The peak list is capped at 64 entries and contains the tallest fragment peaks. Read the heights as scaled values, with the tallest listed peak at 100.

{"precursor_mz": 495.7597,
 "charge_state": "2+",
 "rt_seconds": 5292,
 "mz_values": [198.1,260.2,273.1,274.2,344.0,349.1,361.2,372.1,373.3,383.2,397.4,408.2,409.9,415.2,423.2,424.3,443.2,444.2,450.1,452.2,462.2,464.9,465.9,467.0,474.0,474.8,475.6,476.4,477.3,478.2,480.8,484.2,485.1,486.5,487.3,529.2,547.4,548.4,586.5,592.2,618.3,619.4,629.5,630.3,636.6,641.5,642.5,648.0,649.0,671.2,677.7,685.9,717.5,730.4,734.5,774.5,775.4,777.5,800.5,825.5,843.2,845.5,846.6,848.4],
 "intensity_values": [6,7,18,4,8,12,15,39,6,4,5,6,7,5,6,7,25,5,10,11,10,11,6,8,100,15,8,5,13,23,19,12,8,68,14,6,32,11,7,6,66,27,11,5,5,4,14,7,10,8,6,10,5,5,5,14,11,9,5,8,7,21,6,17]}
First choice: no confident match

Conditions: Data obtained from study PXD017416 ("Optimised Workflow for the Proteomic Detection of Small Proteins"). Derived from Bacillus subtilis subsp. subtilis str. 168. Sample details: strain: 168 trp+; material: cells; extract: Lys-C digest; method: LTQ Orbitrap Elite, CID. Fragment ions were generated by CID. Fragment masses are of low resolution, good to about 0.5 m/z.